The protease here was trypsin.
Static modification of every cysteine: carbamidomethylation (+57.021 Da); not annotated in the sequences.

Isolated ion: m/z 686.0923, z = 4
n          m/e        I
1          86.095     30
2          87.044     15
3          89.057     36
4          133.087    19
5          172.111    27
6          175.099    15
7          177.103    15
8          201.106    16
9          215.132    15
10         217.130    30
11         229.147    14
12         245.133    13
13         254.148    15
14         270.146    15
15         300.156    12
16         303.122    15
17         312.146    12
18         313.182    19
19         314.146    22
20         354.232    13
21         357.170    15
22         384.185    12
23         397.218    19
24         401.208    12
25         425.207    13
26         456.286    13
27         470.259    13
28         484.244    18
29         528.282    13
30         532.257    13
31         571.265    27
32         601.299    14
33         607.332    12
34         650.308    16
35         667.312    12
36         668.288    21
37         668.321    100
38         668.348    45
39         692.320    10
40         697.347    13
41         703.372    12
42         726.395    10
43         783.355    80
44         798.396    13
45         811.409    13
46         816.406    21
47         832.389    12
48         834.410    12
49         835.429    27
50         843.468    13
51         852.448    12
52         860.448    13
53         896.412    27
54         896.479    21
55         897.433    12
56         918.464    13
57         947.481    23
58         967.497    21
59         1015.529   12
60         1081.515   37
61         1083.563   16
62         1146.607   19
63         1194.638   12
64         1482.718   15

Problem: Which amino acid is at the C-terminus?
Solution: The residue is lysine (K).

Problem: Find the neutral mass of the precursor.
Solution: Multiplying (m/z − 1.00728) by 4 gives a neutral mass of 2740.340 Da.

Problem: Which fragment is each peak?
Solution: y3+ = 397.218 | y4+ = 484.244 | y5+ = 571.265 | y6+ = 668.321 | y7+ = 783.355 | y8+ = 896.412 | y9+ = 967.497 | y10+ = 1081.515 | y11+ = 1194.638 | y14+ = 1482.718 | y15++ = 798.396 | b2+ = 245.133 | b8+ = 834.410 | b9+ = 947.481 | b11+ = 1146.607 | y6-H2O+ = 650.308 | y10-H2O++ = 532.257 | b3-H2O+ = 314.146 | b6-H2O+ = 601.299 | b8-H2O+ = 816.406 | a2+ = 217.130 | internal ALD = 300.156 | imm L/I = 86.095

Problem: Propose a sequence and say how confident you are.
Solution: MLSSLSSQIAQISNSLNALDPSSYSK
P(correct): 99%
Close rivals: none close